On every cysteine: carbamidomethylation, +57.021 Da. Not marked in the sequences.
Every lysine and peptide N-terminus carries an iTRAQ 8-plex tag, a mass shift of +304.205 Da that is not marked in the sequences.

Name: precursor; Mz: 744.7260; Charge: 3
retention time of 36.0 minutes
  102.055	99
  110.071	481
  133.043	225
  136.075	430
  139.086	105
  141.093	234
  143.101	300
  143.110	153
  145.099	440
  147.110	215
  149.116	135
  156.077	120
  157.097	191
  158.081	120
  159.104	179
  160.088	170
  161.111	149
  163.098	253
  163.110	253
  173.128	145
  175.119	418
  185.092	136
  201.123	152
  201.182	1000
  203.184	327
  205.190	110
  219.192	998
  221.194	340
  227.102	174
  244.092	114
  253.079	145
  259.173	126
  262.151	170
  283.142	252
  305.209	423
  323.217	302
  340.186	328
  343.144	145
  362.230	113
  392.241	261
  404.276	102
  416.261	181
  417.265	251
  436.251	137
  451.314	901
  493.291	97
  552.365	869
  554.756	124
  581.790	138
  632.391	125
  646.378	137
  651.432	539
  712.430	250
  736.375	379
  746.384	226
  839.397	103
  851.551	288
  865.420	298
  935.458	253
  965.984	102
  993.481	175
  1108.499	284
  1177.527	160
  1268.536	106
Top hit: STGGEEQDCLSLVTK [very strong]
Modified residues: only the fixed ones
Precursor mass error: -0.1 ppm
Cleavages seen: 11 of 14
Neutral mass: 2231.156 Da
Residues whose order the peaks leave open: G3-E5, S11-L12
Peak assignments:
y1 451.314
y2 552.365
y3 651.432
y5 851.551
b1 392.241
b2 493.291
b5 736.375
b6 865.420
b7 993.481
b8 1108.499
b9 1268.536
int. GGE 244.092
immonium E 102.055
immonium C(cam) 133.043

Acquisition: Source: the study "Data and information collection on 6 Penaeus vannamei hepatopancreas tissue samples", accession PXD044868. Sample: Penaeus vannamei. Sample details: material: hepatopancreas; treatment: white spot syndrome virus infection; time: 12 h post infection. The protease used was trypsin. Spectra from Q Exactive HF.